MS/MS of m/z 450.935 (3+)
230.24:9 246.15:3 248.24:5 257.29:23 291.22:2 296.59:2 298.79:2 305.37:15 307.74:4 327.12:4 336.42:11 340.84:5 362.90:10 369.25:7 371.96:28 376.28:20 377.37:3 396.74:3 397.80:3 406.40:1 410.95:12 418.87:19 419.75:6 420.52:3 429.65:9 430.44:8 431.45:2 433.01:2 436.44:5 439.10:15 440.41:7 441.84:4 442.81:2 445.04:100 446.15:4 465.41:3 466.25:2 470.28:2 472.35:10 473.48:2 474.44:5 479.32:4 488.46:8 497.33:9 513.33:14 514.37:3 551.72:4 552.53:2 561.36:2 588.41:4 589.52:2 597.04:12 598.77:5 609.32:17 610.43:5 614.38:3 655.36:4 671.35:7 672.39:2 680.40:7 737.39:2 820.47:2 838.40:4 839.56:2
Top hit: [TMT6plex]-LEHAGTHK[TMT6plex] (prob. 99%)
Modifications: a TMT 6/10/11-plex tag on the N-terminus and a TMT 6/10/11-plex tag on K8
Share of listed intensity explained: 65%
Cleavages seen: 6 of 7
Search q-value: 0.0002
From protein: Stromal cell-derived factor 2 (PAPYR_3825, A0ABQ8UPZ2)
Precursor neutral mass: 1349.783 Da
Order not shown by the fragments: L1-E2
Matched peaks:
230.24 9 unknown
246.15 3 unknown
248.24 5 unknown
257.29 23 y2^2
291.22 2 unknown
296.59 2 unknown
298.79 2 unknown
305.37 15 b3^2
307.74 4 unknown
327.12 4 unknown
336.42 11 y4^2
340.84 5 b4^2
362.90 10 y5-18^2
369.25 7 b5^2
371.96 28 y5^2
376.28 20 y1
377.37 3 y1+i
396.74 3 unknown
397.80 3 unknown
406.40 1 unknown
410.95 12 b6-18^2
418.87 19 unknown
419.75 6 unknown
420.52 3 unknown
429.65 9 unknown
430.44 8 unknown
431.45 2 unknown
433.01 2 unknown
436.44 5 unknown
439.10 15 unknown
440.41 7 y6^2
441.84 4 unknown
442.81 2 unknown
445.04 100 precursor-18^3
446.15 4 unknown
465.41 3 unknown
466.25 2 unknown
470.28 2 unknown
472.35 10 b2
473.48 2 b2+i
474.44 5 unknown
479.32 4 unknown
488.46 8 b7^2
497.33 9 unknown
513.33 14 y2
514.37 3 y2+i
551.72 4 unknown
552.53 2 unknown
561.36 2 unknown
588.41 4 unknown
589.52 2 unknown
597.04 12 unknown
598.77 5 unknown
609.32 17 b3
610.43 5 b3+i
614.38 3 y3
655.36 4 unknown
671.35 7 y4
672.39 2 y4+i
680.40 7 b4
737.39 2 b5
820.47 2 b6-18
838.40 4 b6
839.56 2 b6+i

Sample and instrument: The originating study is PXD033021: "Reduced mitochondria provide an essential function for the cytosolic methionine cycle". This one is from Paratrimastix pyriformis. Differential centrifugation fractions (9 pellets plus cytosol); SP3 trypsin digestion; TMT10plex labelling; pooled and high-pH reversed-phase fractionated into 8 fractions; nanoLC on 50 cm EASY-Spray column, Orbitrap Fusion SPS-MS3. The digesting enzyme was trypsin. These are CID spectra acquired on Orbitrap Fusion. Expect fragment mass errors of up to 0.5 m/z.